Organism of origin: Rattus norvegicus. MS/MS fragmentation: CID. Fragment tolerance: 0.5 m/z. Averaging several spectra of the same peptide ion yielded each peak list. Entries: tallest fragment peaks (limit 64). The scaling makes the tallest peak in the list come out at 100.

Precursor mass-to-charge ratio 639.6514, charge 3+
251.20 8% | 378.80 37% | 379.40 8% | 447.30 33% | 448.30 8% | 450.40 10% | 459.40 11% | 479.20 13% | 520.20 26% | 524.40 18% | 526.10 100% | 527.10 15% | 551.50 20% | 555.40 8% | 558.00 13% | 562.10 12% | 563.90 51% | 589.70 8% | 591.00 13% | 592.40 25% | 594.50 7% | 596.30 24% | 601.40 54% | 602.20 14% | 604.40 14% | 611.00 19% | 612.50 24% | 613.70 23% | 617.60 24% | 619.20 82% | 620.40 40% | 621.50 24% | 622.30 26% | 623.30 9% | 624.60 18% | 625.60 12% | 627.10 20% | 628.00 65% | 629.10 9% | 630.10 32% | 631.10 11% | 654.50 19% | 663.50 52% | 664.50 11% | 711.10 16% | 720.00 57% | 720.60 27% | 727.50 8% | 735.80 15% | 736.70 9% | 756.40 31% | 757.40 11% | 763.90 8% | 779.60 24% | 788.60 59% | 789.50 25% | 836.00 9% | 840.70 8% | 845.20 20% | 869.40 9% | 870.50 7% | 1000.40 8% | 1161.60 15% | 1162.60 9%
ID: DLIHLSHTMLHGDGTNR
Match probability: 99%
Close rivals: nothing close
Mods: none
Chemical formula: C80H129N27O26S
Calculated mass: 1915.9323 Da
Intensity explained: 50%
Source protein: Carnitine O-palmitoyltransferase 2, mitochondrial (Cpt2, P18886)
Residues the ladder does not order: D1-L2, S6-H7, G12-D13, G14-R17
Interpreted peaks: y7++ 378.80, y4+ 447.30, y4+ iso1 448.30, b8-H2O++ 450.40, b8++ 459.40, b4+ 479.20, y14+++ 526.10, y10++ 551.50, y15+++ 563.90, b5+ 592.40, y16+++ or y6-H2O+ 601.40, y6+ 619.20, y12++ 663.50, y13++ 720.00, b13++ 735.80, y7+ 756.40, y7+ iso1 757.40, y14++ 788.60, y15++ 845.20, y8+ 869.40, y9+ 1000.40, b10+ 1161.60, b10+ iso1 1162.60